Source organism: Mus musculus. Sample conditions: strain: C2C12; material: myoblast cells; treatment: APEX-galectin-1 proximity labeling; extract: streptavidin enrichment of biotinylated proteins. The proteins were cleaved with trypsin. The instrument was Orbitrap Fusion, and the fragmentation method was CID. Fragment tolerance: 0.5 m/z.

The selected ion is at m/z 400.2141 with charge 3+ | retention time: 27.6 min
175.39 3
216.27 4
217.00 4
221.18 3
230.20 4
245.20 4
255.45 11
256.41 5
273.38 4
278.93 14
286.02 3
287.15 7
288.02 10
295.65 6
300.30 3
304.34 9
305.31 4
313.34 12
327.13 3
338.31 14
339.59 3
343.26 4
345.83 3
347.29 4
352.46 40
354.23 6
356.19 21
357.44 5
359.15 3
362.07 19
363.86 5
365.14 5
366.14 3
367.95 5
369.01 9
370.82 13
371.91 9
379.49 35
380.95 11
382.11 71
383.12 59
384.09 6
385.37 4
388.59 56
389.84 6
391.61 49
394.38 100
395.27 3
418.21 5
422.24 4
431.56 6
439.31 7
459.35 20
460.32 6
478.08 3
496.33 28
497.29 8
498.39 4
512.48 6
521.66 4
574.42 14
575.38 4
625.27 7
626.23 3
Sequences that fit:
  K(tmt)TDEGTYR - favoured, 65%
Neutral mass: 1197.620 Da
Fragment matches: 338.31 y2, 439.31 y3, 496.33 y4, 625.27 y5, 313.34 y5++, 370.82 y6++, 459.35 b2, 574.42 b3, 288.02 b3++, 352.46 b4++, 380.95 b5++, 304.34 y5-H2O++, 394.38 p-H2O+++, 460.32 b2 M+1, 497.29 y4 M+1, 575.38 b3 M+1, 626.23 y5 M+1